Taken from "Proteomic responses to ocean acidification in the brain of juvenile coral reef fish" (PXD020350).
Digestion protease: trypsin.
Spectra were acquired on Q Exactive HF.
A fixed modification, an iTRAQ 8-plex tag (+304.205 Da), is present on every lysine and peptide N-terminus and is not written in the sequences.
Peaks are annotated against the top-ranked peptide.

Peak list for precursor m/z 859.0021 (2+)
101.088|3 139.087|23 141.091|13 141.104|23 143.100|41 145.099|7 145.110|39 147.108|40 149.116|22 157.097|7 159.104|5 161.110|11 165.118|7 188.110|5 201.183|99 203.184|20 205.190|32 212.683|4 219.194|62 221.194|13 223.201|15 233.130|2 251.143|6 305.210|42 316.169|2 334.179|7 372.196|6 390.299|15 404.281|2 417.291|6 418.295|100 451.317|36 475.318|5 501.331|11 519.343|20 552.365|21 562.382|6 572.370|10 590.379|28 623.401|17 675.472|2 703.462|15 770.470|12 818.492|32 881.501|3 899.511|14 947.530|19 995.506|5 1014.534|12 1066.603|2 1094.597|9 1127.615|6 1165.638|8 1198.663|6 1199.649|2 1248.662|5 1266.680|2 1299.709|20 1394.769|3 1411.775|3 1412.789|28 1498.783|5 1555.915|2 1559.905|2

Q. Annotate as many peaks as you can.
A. {"y1 +K": 451.317, "y2 +T": 552.365, "y3 +A": 623.401, "y4 +F": 770.470, "y5 +E": 899.511, "y6 +D": 1014.534, "y7 +L": 1127.615, "y8 +A": 1198.663, "y9 +T": 1299.709, "b1 +I": 418.295, "b2 +T": 519.343, "b3 +A": 590.379, "b4 +L": 703.462, "b5 +D": 818.492, "b6 +E": 947.530, "b7 +F": 1094.597, "b8 +A": 1165.638, "b9 +T": 1266.680, "y5-H2O": 881.501, "b2-H2O": 501.331, "b3-H2O": 572.370, "b9-H2O": 1248.662, "a1": 390.299, "a3": 562.382, "a4": 675.472, "a7": 1066.603, "tag ion": 305.210}

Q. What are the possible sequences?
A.
#1 ITALDEFATK	99%

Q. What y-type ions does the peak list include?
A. y1, y2, y3, y4, y5, y6, y7, y8 and y9.

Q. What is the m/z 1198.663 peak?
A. At m/z 1198.663 the ion is y8, which denotes the last 8 residues (ALDEFATK), charge 1+.

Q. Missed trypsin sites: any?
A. No.

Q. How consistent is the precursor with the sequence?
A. The error is -1.3 ppm relative to the theoretical m/z of 859.0032.